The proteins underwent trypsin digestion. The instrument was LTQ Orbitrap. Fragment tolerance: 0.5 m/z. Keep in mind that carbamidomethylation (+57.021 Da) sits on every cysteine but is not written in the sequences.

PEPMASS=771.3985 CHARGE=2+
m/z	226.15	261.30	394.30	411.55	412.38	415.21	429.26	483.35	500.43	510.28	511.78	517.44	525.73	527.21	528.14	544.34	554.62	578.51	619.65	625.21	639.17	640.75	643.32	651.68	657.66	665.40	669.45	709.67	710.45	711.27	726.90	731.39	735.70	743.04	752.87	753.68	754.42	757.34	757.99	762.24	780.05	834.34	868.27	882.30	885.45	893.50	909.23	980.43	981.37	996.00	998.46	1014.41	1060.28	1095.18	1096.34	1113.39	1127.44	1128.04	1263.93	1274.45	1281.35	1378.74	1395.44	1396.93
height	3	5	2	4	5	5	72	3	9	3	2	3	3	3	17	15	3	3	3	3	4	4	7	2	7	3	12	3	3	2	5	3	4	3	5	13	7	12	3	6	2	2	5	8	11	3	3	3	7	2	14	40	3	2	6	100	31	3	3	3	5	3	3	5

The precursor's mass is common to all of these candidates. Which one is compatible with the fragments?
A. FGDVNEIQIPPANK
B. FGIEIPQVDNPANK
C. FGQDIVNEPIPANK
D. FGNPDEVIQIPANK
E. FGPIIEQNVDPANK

Best fit: E
The counts of b and y ions that match are 7 for A, 10 for B, 9 for C, 7 for D and 16 for E.

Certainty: 0.99
Matched peaks: [(1113.39, "b10+"), (429.26, "y4+"), (1014.41, "y9+"), (1127.44, "y10+"), (528.14, "b5+"), (544.34, "y5+"), (998.46, "b9+"), (757.34, "y7+"), (669.45, "y12++"), (885.45, "y8+"), (500.43, "a5+"), (882.30, "b8-NH3+"), (643.32, "y6+"), (981.37, "b9-NH3+"), (261.30, "y2+"), (415.21, "b4+"), (639.17, "b6-H2O+"), (510.28, "b5-H2O+"), (980.43, "b9-H2O+"), (1378.74, "b13-NH3+"), (527.21, "y5-NH3+"), (625.21, "y6-H2O+")]